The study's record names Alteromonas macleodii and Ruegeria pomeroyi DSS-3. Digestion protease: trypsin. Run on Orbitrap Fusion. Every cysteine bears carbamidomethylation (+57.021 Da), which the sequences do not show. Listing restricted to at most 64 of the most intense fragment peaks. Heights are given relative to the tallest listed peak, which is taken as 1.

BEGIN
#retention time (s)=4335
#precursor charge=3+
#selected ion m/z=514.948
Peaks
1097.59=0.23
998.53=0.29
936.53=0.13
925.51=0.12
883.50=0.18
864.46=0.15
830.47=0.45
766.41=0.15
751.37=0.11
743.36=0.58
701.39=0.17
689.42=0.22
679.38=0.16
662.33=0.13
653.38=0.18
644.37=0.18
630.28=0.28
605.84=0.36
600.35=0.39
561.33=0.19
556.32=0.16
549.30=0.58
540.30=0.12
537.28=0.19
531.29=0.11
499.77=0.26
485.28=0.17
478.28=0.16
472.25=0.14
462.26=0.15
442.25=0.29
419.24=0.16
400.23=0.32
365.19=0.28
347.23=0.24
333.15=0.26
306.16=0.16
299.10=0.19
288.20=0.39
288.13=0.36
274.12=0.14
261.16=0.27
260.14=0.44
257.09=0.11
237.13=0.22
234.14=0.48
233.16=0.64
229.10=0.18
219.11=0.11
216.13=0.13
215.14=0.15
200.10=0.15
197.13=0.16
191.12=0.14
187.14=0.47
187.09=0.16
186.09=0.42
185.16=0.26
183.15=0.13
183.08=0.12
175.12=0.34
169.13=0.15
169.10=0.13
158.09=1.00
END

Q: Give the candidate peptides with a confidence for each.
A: NAFIVDGHKVDISK
Estimated confidence: 99%

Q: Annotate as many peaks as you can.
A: 158.09 a(2); 186.09 b(2); 216.13 y(2)-18; 234.14 y(2); 333.15 b(3); 347.23 y(3); 442.25 y(8)(2+); 462.26 y(4); 499.77 y(9)(2+); 540.30 y(10)-18(2+); 549.30 y(10)(2+); 561.33 y(5); 605.84 y(11)(2+); 679.38 y(12)(2+); 689.42 y(6); 883.50 y(8); 998.53 y(9); 1097.59 y(10)

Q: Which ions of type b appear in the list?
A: b2 and b3.

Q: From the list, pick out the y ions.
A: y2, y3, y4, y5, y6, y8, y9, y10, y11 and y12.